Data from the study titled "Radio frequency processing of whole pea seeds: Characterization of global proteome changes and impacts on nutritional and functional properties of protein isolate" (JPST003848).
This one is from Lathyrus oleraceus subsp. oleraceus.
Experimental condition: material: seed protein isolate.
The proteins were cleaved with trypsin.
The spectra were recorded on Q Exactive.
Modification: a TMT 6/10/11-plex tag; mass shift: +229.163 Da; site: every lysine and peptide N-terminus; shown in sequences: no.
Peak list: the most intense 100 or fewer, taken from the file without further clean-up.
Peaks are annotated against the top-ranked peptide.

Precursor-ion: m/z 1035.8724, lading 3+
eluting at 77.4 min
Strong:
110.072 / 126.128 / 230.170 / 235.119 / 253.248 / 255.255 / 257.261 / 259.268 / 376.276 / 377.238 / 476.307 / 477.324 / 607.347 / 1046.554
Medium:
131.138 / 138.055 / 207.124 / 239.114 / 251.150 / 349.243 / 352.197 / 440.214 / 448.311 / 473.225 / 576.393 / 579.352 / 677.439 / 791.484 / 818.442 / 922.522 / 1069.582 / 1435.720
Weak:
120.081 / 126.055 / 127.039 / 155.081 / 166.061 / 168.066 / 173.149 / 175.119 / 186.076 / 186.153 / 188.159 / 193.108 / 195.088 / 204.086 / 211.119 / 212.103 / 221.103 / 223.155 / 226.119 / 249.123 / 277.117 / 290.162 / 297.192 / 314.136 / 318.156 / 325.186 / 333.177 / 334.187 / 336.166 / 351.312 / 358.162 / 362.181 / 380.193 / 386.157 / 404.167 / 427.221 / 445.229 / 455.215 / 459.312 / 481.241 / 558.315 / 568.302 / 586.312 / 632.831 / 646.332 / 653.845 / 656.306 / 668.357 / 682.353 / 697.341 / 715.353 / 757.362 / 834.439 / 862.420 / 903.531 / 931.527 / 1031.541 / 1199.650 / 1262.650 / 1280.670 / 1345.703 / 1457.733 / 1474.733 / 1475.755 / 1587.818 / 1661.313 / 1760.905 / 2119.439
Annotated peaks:
* 376.276 = y1 +K
* 477.324 = y2 +T
* 576.393 = y3 +V
* 677.439 = y4 +T
* 791.484 = y5 +N
* 922.522 = y6 +M
* 1069.582 = y7 +F
* 1345.703 = y9 +FE
* 1474.733 = y10 +E
* 1587.818 = y11 +L
* 377.238 = b1 +F
* 476.307 = b2 +V
* 607.347 = b3 +M
* 818.442 = b6 +PGG
* 931.527 = b7 +I
* 1046.554 = b8 +D
* 1280.670 = b10 +PH
* 1760.905 = b14
* 459.312 = y2-H2O
* 1262.650 = b10-H2O
* 682.353 = b11-H2O 2+
* 349.243 = a1
* 448.311 = a2
* 579.352 = a3
* 903.531 = a7
* 155.081 = int PG
* 207.124 = int PH-CO
* 211.119 = int HT-CO
* 212.103 = int PGG
* 221.103 = int HT-H2O
* 223.155 = int HL-CO
* 235.119 = int PH
* 239.114 = int HT
* 249.123 = int EF-CO
* 251.150 = int HL
* 277.117 = int EF
* 318.156 = int PHT-H2O
* 325.186 = int PGGI
* 334.187 = int THL-H2O
* 336.166 = int PHT
* 352.197 = int THL
* 362.181 = int HLE-H2O
* 380.193 = int HLE
* 440.214 = int PGGID
* 473.225 = int PHTH
* 481.241 = int THLE
* 586.312 = int PHTHL
* 715.353 = int PHTHLE
* 110.072 = immonium H
* 120.081 = immonium F
* 230.170 = cleaved tag
* 126.128 = reporter ion
* 131.138 = reporter ion
Likeliest peptide: FVMPGGIDPHTHLEFEFMNTVTK (0.99)
Molecular formula: C137[13C]8H219N31[15N]2O38S2; Calculated monoisotopic mass: 3104.5869 Da; Precursor mass error: +2.7 ppm; Explained intensity: 71%; Backbone bonds with an ion: 17 of 22; Order not shown by the fragments: P4-G6, P9-H10, T11-H12, F15-E16